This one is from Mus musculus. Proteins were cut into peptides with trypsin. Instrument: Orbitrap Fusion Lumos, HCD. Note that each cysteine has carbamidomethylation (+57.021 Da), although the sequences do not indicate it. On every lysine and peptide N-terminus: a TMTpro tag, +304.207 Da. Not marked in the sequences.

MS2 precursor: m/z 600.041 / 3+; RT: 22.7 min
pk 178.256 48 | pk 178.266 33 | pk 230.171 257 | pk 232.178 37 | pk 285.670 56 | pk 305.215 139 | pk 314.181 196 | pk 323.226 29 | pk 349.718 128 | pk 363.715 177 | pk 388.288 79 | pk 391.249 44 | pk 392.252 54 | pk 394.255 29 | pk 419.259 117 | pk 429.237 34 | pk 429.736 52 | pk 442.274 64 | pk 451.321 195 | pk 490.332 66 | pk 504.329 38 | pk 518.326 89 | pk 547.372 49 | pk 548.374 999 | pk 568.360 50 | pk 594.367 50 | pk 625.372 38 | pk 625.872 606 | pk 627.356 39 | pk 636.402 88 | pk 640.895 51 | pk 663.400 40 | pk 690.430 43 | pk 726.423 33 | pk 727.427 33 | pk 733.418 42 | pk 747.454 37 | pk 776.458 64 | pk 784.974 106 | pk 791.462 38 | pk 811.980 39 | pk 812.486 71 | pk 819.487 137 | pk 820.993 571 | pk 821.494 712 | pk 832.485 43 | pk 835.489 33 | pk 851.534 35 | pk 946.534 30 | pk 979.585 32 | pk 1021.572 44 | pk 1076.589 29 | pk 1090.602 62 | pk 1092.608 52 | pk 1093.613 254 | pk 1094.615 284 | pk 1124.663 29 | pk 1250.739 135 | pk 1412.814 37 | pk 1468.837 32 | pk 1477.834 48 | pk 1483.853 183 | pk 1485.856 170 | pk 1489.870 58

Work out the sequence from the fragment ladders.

The precursor at m/z 600.041, charge 3+, has a neutral mass of 1797.101 Da.

y series, C-terminal residue first, counted from water plus a proton (19.018):
y1 451.321: +432.303 = K(+304.21)
y2 548.374: +97.053 = P
y3 663.400: +115.026 = D
y4 791.462: +128.062 = Q
MH+ exceeds the last y ion by 1006.65, corresponding to a gap, not read here

b series (read from the N-terminus; start 1.007, a proton):
b1 419.259: +418.252 = N with the terminal +304.21
b2 518.326: +99.067 = V
b(n) 1250.739: +732.413 = a gap, not read here
Spacing between the final b ion and MH+ minus water: 529.36 = possibly K(+304.21) + P

Across the two ladders, b 518.326 to the complement of y 791.462: 489.33 = possibly G + K(+304.21)

The steps fix NV[gap 489.33]QDPK, where a mass stands for residues that they leave open.

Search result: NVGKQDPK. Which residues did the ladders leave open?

489.33 = GK[+304.2071] (calculated 489.324)
Peptide mass: 1797.093 Da (calculated).

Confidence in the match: 0.99
Annotation:
ion	m/z
intact tag	305.22
b1	419.26
y1	451.32
a2	490.33
b4++	504.33
b2	518.33
y2	548.37
b5++	568.36
precursor-NH3+++	594.37
b6++	625.87
y6++	640.90
y3	663.40
y7++	690.43
internal-GKQD	733.42
y4	791.46
b6	1250.74